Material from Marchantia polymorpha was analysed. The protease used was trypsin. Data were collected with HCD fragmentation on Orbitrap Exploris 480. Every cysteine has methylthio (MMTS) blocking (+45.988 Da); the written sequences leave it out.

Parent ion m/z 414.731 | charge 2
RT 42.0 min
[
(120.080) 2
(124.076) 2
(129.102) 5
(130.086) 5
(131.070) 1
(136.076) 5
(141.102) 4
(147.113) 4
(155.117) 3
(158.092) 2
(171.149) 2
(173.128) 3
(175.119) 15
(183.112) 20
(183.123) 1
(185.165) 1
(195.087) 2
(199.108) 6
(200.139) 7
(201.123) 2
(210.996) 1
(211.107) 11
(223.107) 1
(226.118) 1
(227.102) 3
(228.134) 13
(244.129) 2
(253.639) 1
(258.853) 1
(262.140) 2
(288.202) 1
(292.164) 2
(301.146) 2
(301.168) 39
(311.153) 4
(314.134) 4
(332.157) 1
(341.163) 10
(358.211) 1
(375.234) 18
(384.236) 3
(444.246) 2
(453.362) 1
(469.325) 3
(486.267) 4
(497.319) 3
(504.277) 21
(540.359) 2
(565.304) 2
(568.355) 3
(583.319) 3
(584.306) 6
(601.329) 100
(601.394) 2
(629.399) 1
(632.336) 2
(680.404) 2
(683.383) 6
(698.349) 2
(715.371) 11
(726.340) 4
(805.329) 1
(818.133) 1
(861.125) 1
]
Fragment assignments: y1 at 175.119, y2 at 288.202, y3 at 375.234, y4 at 504.277, y5 at 601.329, y5^2 at 301.168, y6 at 715.371, b2 at 228.134, y1-NH3 at 158.092, y3-NH3 at 358.211, y4-H2O at 486.267, y4-NH3^2 at 244.129, y5-H2O at 583.319, y5-NH3 at 584.306, y5-H2O^2 at 292.164, y6-NH3 at 698.349, b2-NH3 at 211.107, a2 at 200.139, int. SL-CO at 173.128, int. SL-H2O at 183.112, int. PE-CO at 199.108, int. SL at 201.123, int. PE at 227.102, int. PES at 314.134
Sequences that fit:
* INPESLR | firm
Modifications: none
Molecular formula: C35H61N11O12
Monoisotopic mass: 827.4501 Da
Termini: one end was not made by the enzyme
Stretches of unproven order: none